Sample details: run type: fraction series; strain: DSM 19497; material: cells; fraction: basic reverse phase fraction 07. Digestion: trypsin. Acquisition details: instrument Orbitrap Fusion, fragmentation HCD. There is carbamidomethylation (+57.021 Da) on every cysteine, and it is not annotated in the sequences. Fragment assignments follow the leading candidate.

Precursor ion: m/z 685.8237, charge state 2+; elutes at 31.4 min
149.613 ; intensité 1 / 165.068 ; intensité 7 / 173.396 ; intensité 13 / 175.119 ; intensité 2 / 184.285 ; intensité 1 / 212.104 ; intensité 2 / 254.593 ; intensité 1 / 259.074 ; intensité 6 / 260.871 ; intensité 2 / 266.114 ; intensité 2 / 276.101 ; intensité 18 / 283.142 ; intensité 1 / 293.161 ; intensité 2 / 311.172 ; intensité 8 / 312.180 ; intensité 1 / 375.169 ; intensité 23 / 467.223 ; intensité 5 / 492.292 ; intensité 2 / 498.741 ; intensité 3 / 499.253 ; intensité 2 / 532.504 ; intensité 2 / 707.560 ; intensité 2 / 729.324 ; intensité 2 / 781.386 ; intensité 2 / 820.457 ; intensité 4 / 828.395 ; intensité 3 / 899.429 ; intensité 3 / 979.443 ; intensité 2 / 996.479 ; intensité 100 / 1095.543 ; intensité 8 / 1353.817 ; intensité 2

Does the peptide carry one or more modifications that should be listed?
Yes, the peptide bears oxidation on M1.

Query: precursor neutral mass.
In daltons, 1369.633, from (m/z − 1.00728) × 2.

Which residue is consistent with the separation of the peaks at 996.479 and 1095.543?
A residue mass of 99.068, that of valine (V), matches the observed gap of 99.064.

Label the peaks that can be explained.
y1 175.119, b2-64 212.104, b2-17 259.074, b2 276.101, b3-64 311.172, b3 375.169, y3 467.223, y8(2+) 498.741, y5 729.324, y6 828.395, y7 899.429, y8-17 979.443, y8 996.479, y9 1095.543

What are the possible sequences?
M[+15.9949]QVPAVFDYER
P(correct): 0.99

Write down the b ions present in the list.
b2 and b3.

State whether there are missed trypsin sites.
Missed sites: 0.

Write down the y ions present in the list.
y1, y3, y5, y6, y7, y8 and y9.